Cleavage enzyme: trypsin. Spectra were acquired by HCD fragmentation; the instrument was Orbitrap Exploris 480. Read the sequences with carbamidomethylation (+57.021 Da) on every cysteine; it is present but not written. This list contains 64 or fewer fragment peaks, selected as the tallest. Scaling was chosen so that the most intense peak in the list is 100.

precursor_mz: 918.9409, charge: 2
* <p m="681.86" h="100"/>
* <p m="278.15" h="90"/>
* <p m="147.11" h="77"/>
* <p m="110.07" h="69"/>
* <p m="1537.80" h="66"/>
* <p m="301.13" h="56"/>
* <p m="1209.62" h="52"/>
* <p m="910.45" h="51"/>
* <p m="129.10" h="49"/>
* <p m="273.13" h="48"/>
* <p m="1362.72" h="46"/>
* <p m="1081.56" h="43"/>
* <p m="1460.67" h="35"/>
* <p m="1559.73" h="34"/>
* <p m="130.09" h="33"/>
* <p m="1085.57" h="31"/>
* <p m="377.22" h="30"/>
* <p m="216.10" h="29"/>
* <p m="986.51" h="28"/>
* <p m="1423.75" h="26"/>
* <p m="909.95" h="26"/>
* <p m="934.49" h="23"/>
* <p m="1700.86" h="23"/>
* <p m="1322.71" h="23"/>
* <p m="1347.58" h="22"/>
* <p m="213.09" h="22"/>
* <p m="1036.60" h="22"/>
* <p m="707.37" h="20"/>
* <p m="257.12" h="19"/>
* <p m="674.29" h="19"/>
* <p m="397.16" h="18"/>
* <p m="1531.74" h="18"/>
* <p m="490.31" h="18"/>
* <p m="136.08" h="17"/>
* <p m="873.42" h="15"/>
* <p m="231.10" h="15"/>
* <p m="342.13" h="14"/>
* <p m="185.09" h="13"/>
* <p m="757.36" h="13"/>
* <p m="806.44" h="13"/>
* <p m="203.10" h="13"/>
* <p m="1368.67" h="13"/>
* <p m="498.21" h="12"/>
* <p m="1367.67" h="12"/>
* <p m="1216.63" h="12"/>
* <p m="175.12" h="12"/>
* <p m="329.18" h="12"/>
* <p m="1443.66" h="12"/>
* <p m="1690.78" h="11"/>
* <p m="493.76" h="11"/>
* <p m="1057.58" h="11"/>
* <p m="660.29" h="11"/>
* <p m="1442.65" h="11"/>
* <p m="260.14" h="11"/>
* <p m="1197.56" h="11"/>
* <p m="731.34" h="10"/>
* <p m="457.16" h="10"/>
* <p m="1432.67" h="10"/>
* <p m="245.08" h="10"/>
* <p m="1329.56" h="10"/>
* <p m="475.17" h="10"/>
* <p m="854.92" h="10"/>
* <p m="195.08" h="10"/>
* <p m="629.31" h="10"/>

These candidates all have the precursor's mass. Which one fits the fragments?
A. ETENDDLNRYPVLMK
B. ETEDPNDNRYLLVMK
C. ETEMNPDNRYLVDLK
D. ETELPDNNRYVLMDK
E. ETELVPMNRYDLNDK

B, ETEDPNDNRYLLVMK.

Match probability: 99%
Interpreted peaks:
681.86: y11++
278.15: y2
147.11: y1
129.10: y1-H2O
1362.72: y11
1460.67: b12
1559.73: b13
130.09: y1-NH3
377.22: y3
1347.58: b11
213.09: b2-H2O
1036.60: y8
674.29: b11++
1531.74: a13
490.31: y4
136.08: imm(Y)
231.10: b2
342.13: b3-H2O
203.10: a2
1443.66: b12-H2O iso1
1690.78: b14
1442.65: b12-H2O
260.14: y2-H2O
457.16: b4-H2O
1432.67: a12
245.08: internal ED
1329.56: b11-H2O
475.17: b4